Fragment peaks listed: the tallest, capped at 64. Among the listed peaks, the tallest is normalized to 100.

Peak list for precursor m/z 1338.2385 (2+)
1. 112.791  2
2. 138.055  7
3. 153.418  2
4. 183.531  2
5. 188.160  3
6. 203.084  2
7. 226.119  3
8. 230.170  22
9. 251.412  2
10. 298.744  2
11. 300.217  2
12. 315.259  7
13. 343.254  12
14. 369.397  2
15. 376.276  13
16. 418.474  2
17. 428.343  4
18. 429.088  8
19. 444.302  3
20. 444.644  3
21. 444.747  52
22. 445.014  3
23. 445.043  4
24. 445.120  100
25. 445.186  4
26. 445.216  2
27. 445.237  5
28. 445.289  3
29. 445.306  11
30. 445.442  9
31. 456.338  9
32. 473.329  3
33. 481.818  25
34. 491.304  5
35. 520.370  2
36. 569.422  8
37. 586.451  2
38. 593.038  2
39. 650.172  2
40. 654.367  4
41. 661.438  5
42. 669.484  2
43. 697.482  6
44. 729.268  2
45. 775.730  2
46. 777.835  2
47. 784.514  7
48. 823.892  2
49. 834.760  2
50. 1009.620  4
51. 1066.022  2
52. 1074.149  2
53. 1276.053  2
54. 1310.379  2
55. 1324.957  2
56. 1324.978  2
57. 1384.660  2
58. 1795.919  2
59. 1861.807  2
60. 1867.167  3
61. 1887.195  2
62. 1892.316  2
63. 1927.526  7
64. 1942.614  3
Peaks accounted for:
230.170 intact tag
376.276 y1
343.254 b1
456.338 b2
569.422 b3
315.259 a1
784.514 b5
697.482 b4
491.304 y2
654.367 y3
428.343 a2
1009.620 b7
669.484 a4
Best hit: (+229.16)-ILLQSPQLPEDGALM(+15.99)AVYDK(+229.16)
Certainty: 0.85
Close rivals: n/a
Formula: C115[13C]8H201N25[15N]2O36S; Precursor error: -1.2 ppm; Explained intensity: 24%; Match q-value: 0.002; From protein: Mucin-6 (MUC6, Q6W4X9); Precursor neutral mass: 2674.462 Da; Peptide ends: one end was not made by the enzyme

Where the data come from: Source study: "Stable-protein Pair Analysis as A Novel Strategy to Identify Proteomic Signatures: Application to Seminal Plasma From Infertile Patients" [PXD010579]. Species sampled: Homo sapiens. The sample: material: seminal plasma. Peptides were generated by digestion with trypsin. Setup: LTQ Orbitrap Velos, HCD.